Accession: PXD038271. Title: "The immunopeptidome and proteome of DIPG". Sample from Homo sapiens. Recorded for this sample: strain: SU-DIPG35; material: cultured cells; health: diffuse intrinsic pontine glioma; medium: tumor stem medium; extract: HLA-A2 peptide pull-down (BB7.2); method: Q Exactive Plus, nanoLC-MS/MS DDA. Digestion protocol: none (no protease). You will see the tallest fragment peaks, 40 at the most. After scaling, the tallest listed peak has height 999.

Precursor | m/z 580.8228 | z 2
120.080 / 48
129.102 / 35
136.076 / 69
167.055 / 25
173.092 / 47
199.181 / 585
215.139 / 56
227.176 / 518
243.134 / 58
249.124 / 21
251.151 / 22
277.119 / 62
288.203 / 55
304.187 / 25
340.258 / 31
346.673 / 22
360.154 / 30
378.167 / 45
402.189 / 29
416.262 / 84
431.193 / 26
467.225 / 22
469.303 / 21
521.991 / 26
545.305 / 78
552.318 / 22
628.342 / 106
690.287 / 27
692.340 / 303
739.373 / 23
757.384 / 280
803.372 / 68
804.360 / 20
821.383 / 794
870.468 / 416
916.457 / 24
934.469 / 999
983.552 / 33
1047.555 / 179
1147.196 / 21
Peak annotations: 199.181 = a2, 215.139 = int(IE-CO), 227.176 = b2, 243.134 = int(IE), 288.203 = y2, 340.258 = b3, 346.673 = y5²⁺, 402.189 = y6-H2O²⁺, 416.262 = y3, 469.303 = b4, 545.305 = y4, 628.342 = y5-CH4SO, 692.340 = y5, 757.384 = y6-CH4SO, 803.372 = y6-H2O, 804.360 = y6-NH3, 821.383 = y6, 870.468 = y7-CH4SO, 916.457 = y7-H2O, 934.469 = y7, 983.552 = y8-CH4SO, 1047.555 = y8
Assignment: LLIEM[+15.9949]EQRL 99%
Elemental formula: C50H89N13O16S
Calculated monoisotopic mass: 1159.6271 Da
Precursor mass error: +3.4 ppm
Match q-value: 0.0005
Protein's organism: Homo sapiens
Measured neutral mass: 1159.631 Da